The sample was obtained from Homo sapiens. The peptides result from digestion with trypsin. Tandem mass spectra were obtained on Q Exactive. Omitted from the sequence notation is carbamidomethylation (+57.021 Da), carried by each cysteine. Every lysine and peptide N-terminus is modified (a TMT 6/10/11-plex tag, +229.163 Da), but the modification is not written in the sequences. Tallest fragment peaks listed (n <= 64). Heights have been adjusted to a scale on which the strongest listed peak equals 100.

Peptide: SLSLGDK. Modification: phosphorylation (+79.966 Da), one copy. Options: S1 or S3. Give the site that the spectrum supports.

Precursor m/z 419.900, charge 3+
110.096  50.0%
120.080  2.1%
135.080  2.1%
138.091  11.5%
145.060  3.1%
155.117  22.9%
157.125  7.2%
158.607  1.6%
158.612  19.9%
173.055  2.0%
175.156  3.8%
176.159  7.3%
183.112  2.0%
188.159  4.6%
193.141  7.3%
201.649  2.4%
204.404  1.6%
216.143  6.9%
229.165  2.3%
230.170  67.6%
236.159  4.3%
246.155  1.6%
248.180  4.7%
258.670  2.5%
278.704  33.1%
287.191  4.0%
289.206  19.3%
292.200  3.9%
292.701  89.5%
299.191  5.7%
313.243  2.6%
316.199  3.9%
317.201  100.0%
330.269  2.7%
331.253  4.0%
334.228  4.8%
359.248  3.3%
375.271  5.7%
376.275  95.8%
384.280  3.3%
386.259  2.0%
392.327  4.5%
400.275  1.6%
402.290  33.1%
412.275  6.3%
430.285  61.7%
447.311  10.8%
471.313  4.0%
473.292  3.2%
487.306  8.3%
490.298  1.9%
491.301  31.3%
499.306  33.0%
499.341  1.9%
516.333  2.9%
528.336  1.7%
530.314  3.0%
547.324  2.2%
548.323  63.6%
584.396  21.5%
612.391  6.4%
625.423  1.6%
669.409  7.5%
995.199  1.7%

The fragment evidence, b1 at 317.201 and b2 at 430.285, agrees with S3 but not with S1. The site is S3, and the peptide is written SLS[Phospho]LGDK.

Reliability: confident, 99%
Fragment ions: 145.06: int GD-CO | 173.06: int GD | 230.17: cleaved tag | 246.16: y2++ | 289.21: a1 | 317.20: b1 | 359.25: y1-NH3 | 376.28: y1 | 402.29: a2 | 412.28: b2-H2O | 430.29: b2 | 473.29: y2-H2O | 491.30: y2 | 499.31: b3-H3PO4 | 530.31: y3-H2O | 548.32: y3 | 612.39: b4-H3PO4 | 669.41: b5-H3PO4